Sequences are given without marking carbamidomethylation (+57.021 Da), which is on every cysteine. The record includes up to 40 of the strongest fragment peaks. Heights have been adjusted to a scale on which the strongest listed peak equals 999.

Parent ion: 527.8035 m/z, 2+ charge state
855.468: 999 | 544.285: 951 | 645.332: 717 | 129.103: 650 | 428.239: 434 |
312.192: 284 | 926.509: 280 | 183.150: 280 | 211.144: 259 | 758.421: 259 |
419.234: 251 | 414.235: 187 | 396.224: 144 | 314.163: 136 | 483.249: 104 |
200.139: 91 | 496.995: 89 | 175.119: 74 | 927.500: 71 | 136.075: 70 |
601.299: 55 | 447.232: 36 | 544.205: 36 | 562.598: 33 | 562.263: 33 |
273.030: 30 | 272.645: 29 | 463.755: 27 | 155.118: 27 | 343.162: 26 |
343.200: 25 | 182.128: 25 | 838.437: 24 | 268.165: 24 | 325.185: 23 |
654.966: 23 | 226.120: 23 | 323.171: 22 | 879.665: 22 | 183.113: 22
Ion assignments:
ion	m/z
y1	175.119
b2-18	182.128
b2-17	183.113
internal PL-28	183.150
b2	200.139
internal PL	211.144
y5^2	272.645
internal PLT	312.192
y6-18^2	314.163
y6^2	323.171
y8-18^2	419.234
y8^2	428.239
y4	447.232
y9^2	463.755
y5	544.285
y6	645.332
y7	758.421
y8-17	838.437
y8	855.468
y9	926.509
Call: KAPLTPTGNR 99%
Modifications: none
Molecular formula: C45H79N15O14
Precursor mass error: -0.6 ppm
Share of listed intensity explained: 75%
Protein: Transcription factor 19 (TCF19, Q9Y242)
Residues: 259-268
Organism: Homo sapiens
Precursor neutral mass: 1053.592 Da
Residues the ladder does not order: T7-N9

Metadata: The sample was prepared from Homo sapiens. Precursors were fragmented using HCD.